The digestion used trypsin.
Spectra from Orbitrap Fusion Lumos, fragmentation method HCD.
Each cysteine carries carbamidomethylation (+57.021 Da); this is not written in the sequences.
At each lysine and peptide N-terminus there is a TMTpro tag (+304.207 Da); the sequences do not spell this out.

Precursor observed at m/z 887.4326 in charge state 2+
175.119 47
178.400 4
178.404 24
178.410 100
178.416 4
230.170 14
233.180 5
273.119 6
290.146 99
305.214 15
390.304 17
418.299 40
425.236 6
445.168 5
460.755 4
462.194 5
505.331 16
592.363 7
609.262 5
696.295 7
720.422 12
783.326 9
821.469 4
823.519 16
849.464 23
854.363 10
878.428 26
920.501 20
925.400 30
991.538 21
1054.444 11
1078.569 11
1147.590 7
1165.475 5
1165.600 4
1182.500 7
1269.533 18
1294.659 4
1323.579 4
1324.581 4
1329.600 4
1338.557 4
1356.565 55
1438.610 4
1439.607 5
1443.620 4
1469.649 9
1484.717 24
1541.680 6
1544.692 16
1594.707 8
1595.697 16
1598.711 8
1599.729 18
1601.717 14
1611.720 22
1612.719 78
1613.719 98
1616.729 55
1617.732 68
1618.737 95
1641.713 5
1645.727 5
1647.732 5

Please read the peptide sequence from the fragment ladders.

Precursor neutral mass is 1772.851 Da (m/z 887.4326, charge state 2+).

y series, reading in from the C-terminus, initial value water plus a proton (19.018):
y1 175.119: +156.101 = R
y2 290.146: +115.027 = D
y4 462.194: +172.048 = a gap consistent with D + G
y5 609.262: +147.068 = F
y6 696.295: +87.033 = S
y7 783.326: +87.031 = S
y8 854.363: +71.037 = A
y9 925.400: +71.037 = A
y10 1054.444: +129.044 = E
y11 1182.500: +128.056 = Q
y12 1269.533: +87.033 = S
y13 1356.565: +87.032 = S
MH+ - last y ion: 417.29 = L/I with the terminal +304.21

Here is the b series, read from the N-terminus and starting from a proton (1.007):
b1 418.299: +417.292 = L/I with the terminal +304.21
b2 505.331: +87.032 = S
b3 592.363: +87.032 = S
b4 720.422: +128.059 = Q
b5 849.464: +129.042 = E
b6 920.501: +71.037 = A
b7 991.538: +71.037 = A
b8 1078.569: +87.031 = S
b9 1165.600: +87.031 = S
b? 1484.717: +319.117 = a gap that this step does not resolve
Whole peptide (MH+, less water) minus the last b ion: 271.13 = a gap consistent with D + R

The steps fix LSSQEAASSF[172.048]DR, where a mass stands for residues that they leave open. Read L as L or I.

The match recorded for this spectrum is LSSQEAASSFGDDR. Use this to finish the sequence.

GD accounts for the 172.048 gap (calc. 172.048).
Peptide mass: 1772.850 Da (calculated).

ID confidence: 99%
Annotated peaks: 175.119 y1, 273.119 y2-NH3, 290.146 y2, 305.214 cleaved tag, 390.304 a1, 418.299 b1, 445.168 y4-NH3, 462.194 y4, 505.331 b2, 592.363 b3, 609.262 y5, 696.295 y6, 720.422 b4, 783.326 y7, 821.469 a5, 849.464 b5, 854.363 y8, 878.428 parent-H2O^2, 920.501 b6, 925.400 y9, 991.538 b7, 1054.444 y10, 1078.569 b8, 1147.590 b9-H2O, 1165.475 y11-NH3, 1165.600 b9, 1182.500 y11, 1269.533 y12, 1294.659 b10-H2O, 1338.557 y13-H2O, 1356.565 y13, 1484.717 b12